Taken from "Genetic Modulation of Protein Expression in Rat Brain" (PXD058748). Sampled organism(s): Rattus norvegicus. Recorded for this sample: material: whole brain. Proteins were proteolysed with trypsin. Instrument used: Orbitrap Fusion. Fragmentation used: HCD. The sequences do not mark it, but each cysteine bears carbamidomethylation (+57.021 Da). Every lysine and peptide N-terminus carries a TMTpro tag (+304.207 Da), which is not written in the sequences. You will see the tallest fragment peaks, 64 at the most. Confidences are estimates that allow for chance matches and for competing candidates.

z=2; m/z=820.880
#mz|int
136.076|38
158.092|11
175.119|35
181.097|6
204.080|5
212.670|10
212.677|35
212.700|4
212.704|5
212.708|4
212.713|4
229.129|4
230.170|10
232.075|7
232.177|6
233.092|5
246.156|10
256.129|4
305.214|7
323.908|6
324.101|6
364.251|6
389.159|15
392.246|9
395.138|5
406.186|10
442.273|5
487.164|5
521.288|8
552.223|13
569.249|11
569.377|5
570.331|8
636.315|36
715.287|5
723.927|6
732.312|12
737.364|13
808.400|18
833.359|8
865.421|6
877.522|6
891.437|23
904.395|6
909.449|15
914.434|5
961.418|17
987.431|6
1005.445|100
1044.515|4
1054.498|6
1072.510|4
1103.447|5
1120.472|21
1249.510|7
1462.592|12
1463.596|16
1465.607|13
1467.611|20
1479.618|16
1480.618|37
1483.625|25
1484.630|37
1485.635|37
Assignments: 175.12: y1 +R | 246.16: y2 +A | 406.19: y3 +C | 569.25: y4 +Y | 732.31: y5 +Y | 833.36: y6 +T | 904.40: y7 +A | 1005.45: y8 +T | 1120.47: y9 +D | 1249.51: y10 +E | 392.25: b1 +S | 521.29: b2 +E | 636.32: b3 +D | 737.36: b4 +T | 808.40: b5 +A | 909.45: b6 +T | 1072.51: b7 +Y | 158.09: y1-NH3 | 229.13: y2-NH3 | 389.16: y3-NH3 | 552.22: y4-NH3 | 715.29: y5-NH3 | 987.43: y8-H2O | 1103.45: y9-NH3 | 891.44: b6-H2O | 1054.50: b7-H2O | 364.25: a1 | 1044.52: a7 | 204.08: internal-CA-CO | 232.08: internal-CA | 324.10: internal-YC | 395.14: internal-YCA | 487.16: internal-YYC | 136.08: imm Y | 305.21: tag ion
Possible sequences:
* SEDTATYYCAR (99%)
Modified residues: only the fixed ones
Elemental formula: C63[13C]7H106N16[15N]2O25S
Theoretical neutral mass: 1639.7473 Da
Share of listed intensity explained: 57%
Observed mass: 1639.745 Da